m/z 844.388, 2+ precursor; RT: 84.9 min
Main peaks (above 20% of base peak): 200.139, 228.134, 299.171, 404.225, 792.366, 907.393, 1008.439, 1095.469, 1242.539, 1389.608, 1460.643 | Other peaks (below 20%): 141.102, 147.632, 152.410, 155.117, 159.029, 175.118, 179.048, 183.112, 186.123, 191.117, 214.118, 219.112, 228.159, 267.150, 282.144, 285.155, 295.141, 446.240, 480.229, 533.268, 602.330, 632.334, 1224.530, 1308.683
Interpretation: NIAFFSTN[Deamidated]C[Carbamidomethyl]VEGTAR 0.99
Chemical formula: C72H110N20O25S
Monoisotopic mass: 1686.7672 Da
Precursor neutral mass: 1686.761 Da
Order taken from the database: N1-I2, G12-A14
Explained peaks: 175.12: y1+, 191.12: internal AF-CO, 200.14: a2+, 219.11: internal AF, 228.13: b2+, 267.15: internal FF-CO, 282.14: b3-NH3+, 295.14: internal FF, 299.17: b3+, 404.23: y4+, 446.24: b4+, 533.27: y5+, 632.33: y6+, 792.37: y7+, 907.39: y8+, 1008.44: y9+, 1095.47: y10+, 1224.53: y11-H2O+, 1242.54: y11+, 1389.61: y12+, 1460.64: y13+

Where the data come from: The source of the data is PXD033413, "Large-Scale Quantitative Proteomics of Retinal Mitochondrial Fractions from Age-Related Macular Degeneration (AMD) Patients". Species: Homo sapiens. Experimental condition: material: retinal pigment epithelium, organelle-enriched fraction; clinical group: early AMD (Minnesota Grading System stage 2). Proteolysis was carried out with trypsin. Acquisition instrument: Orbitrap Fusion Lumos.